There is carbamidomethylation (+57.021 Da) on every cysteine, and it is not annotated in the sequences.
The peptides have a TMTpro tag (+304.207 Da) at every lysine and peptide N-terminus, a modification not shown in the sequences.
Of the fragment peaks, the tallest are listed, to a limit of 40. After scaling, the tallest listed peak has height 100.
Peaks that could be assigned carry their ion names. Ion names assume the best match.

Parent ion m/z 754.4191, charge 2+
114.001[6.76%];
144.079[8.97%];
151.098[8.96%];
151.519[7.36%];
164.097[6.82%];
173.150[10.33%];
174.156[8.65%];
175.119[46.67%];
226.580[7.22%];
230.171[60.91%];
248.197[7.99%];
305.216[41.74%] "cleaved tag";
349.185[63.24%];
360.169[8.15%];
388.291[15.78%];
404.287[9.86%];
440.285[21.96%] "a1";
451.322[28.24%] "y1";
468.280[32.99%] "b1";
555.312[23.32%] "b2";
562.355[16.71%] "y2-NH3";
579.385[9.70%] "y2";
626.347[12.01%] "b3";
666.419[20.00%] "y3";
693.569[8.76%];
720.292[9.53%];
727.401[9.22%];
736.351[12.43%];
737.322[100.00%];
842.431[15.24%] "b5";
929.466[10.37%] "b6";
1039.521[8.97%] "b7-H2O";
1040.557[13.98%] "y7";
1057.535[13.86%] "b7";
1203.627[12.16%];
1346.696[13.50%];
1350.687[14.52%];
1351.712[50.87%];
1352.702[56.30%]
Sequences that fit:
1. YSAESSQK, probability 99%
Monoisotopic mass: 1506.8175 Da
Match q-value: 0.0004
Organism: Mus musculus
Measured neutral mass: 1506.824 Da

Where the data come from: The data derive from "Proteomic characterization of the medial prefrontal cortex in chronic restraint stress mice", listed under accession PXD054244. Sampled organism(s): Mus musculus. Protease for the digest: trypsin. Run on Orbitrap Fusion Lumos.